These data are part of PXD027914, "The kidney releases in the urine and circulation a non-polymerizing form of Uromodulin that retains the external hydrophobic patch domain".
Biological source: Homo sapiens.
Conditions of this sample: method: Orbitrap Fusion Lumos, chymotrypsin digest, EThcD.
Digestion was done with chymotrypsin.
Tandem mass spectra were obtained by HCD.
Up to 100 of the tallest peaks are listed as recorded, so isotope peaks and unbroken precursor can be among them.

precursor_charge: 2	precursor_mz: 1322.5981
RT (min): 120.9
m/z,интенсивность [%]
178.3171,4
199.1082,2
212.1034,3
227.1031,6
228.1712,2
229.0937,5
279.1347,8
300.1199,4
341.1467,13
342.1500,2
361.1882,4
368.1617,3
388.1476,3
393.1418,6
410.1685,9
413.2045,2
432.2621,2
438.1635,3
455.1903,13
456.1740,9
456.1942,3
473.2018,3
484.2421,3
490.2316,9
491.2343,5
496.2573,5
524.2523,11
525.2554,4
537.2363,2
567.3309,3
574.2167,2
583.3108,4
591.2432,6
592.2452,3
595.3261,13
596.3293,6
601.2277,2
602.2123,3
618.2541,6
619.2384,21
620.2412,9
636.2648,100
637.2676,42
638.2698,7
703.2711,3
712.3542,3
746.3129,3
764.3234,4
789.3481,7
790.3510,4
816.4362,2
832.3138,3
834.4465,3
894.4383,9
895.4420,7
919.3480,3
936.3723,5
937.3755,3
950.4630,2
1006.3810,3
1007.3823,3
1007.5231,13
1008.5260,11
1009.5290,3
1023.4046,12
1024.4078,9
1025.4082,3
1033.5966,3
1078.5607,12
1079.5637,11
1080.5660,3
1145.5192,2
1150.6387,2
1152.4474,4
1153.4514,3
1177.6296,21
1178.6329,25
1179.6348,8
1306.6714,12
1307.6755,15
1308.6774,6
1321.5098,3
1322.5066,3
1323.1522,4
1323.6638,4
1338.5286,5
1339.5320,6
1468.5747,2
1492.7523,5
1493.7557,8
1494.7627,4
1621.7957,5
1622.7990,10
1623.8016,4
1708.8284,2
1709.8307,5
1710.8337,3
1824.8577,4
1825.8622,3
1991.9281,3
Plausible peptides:
1. VKGFYPSDIAVEWESN[Deamidated]GQPENNY | 99%
Chemical formula: C119H166N28O41
Calculated monoisotopic mass: 2643.1765 Da
Mass error: +1.9 ppm
Matched intensity: 75%
Cleavages seen: 14 of 22
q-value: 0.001
Observed mass: 2643.182 Da
Peak labels:
* 636.2648 = y5
* 637.2676 = y5 iso1
* 1178.6329 = b11 iso1
* 619.2384 = y5-NH3
* 1177.6296 = b11
* 1307.6755 = b12 iso1
* 341.1467 = internal PEN
* 1007.5231 = b9
* 595.3261 = b5
* 455.1903 = internal PENN
* 1078.5607 = b10
* 1023.4046 = y9
* 1306.6714 = b12
* 1008.5260 = b9 iso1
* 1079.5637 = b10 iso1
* 1024.4078 = y9 iso1
* 894.4383 = b8
* 410.1685 = y3
* 620.2412 = y5-NH3 iso1
* 1179.6348 = b11 iso2
* 638.2698 = y5 iso2
* 895.4420 = b8 iso1
* 1339.5320 = y11 iso1
* 227.1031 = internal PE
* 618.2541 = y5-H2O
* 596.3293 = b5 iso1
* 1308.6774 = b12 iso2
* 393.1418 = y3-NH3
* 496.2573 = internal KGFY
* 229.0937 = internal NN
* 1338.5286 = y11
* 1621.7957 = b14
* 936.3723 = y8
* 1492.7523 = b13
* 583.3108 = internal PSDIAV
* 764.3234 = y6
* 1152.4474 = y10
* 300.1199 = internal PSD
* 484.2421 = internal PSDIA
* 937.3755 = y8 iso1
* 1153.4514 = y10 iso1
* 567.3309 = a5
* 1006.3810 = y9-NH3
* 746.3129 = y6-H2O
* 388.1476 = internal SN[Deamidated]GQ
* 1080.5660 = b10 iso2
* 1009.5290 = b9 iso2
* 368.1617 = internal GFY
* 1007.3823 = y9-NH3 iso1
* 1025.4082 = y9 iso2
* 456.1942 = internal PENN iso1
* 919.3480 = y8-NH3
* 413.2045 = internal PSDI
* 342.1500 = internal PEN iso1
* 1708.8284 = b15
* 228.1712 = b2
* 432.2621 = b4
* 199.1082 = internal PE-CO